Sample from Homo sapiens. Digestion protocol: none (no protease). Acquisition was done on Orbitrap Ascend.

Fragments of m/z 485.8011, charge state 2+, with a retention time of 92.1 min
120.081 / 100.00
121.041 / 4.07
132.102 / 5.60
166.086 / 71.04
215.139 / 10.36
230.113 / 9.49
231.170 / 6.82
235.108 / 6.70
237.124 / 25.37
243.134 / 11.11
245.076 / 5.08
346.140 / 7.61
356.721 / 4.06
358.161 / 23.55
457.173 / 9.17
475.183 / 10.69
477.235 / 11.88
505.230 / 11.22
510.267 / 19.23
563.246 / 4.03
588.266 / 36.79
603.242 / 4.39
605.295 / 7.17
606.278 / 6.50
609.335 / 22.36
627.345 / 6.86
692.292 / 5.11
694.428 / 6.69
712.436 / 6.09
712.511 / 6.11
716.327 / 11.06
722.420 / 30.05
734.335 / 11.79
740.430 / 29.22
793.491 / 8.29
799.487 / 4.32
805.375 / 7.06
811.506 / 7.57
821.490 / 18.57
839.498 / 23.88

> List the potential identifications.
EEIRVLVL
Estimated probability: 99%

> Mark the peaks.
132.102: y1; 231.170: y2; 712.511: y6; 627.345: b5; 740.430: b6; 839.498: b7; 510.267: b4-H2O; 609.335: b5-H2O; 722.420: b6-H2O; 821.490: b7-H2O; 712.436: a6; 811.506: a7

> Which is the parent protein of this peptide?
Probable ATP-dependent RNA helicase DDX60-like (DDX60L, Q5H9U9), residues 219 to 226.

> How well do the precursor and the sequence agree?
The calculated m/z comes out at 485.8002, for an error of +1.8 ppm.

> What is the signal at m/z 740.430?
The annotation at m/z 740.430 is b6, which stands for the first 6 residues (EEIRVL), charge 1+.